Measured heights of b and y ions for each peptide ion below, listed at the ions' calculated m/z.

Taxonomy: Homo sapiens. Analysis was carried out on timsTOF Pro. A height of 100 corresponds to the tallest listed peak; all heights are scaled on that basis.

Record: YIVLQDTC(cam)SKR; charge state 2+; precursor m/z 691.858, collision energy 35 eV
277.155, 71 (b2+)
376.223, 34 (b3+)
489.307, 100 (b4+)
651.324, 86 (y5+)
766.351, 54 (y6+)
894.410, 68 (y7+)
1007.494, 86 (y8+)
1106.562, 66 (y9+)

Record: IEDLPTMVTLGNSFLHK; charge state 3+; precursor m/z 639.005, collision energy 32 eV
243.134, 34 (b2+)
284.172, 37 (y2+)
358.161, 83 (b3+)
397.256, 54 (y3+)
471.245, 16 (b4+)
508.780, 66 (y9++)
544.324, 7 (y4+)
558.314, 25 (y10++)
623.834, 32 (y11++)
631.356, 40 (y5+)
669.345, 23 (b6+)
722.884, 35 (y13++)
745.399, 47 (y6+)
802.421, 100 (y7+)
836.940, 50 (y15++)
915.505, 62 (y8+)
1016.552, 16 (y9+)
1115.621, 40 (y10+)
1246.661, 28 (y11+)
1444.762, 37 (y13+)

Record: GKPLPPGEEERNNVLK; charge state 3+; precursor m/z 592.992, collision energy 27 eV
396.261, 40 (b4+)
594.304, 52 (y10++)
642.831, 29 (y11++)
691.357, 100 (y12++)
796.426, 27 (y14++)
1381.707, 12 (y12+)

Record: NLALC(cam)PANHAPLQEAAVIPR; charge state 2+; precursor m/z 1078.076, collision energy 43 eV
299.171, 100 (b3+)
572.286, 44 (b5+)
755.441, 46 (y7+)
1093.636, 21 (y10+)
1164.674, 19 (y11+)

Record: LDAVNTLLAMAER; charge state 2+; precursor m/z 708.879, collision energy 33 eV
300.155, 59 (b3+)
304.162, 36 (y2+)
375.199, 26 (y3+)
399.224, 13 (b4+)
506.239, 100 (y4+)
513.267, 45 (b5+)
577.276, 58 (y5+)
614.314, 72 (b6+)
690.360, 58 (y6+)
727.398, 63 (b7+)
803.444, 91 (y7+)
904.492, 78 (y8+)
1018.535, 15 (y9+)
1113.597, 72 (b11+)
1117.603, 44 (y10+)
1188.641, 42 (y11+)

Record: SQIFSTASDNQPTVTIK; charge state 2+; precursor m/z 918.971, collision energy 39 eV
216.098, 46 (b2+)
260.197, 33 (y2+)
329.182, 63 (b3+)
361.245, 68 (y3+)
460.313, 27 (y4+)
476.250, 63 (b4+)
561.361, 15 (y5+)
563.282, 51 (b5+)
658.413, 100 (y6+)
664.330, 20 (b6+)
735.367, 43 (b7+)
786.472, 21 (y7+)
822.399, 6 (b8+)
900.515, 30 (y8+)
937.426, 13 (b9+)
1015.542, 18 (y9+)
1051.469, 8 (b10+)
1102.574, 46 (y10+)
1173.611, 41 (y11+)
1179.528, 19 (b11+)
1274.659, 36 (y12+)
1361.691, 32 (y13+)
1377.628, 10 (b13+)
1476.697, 12 (b14+)
1508.759, 24 (y14+)
1577.744, 18 (b15+)
1621.843, 17 (y15+)
1690.828, 7 (b16+)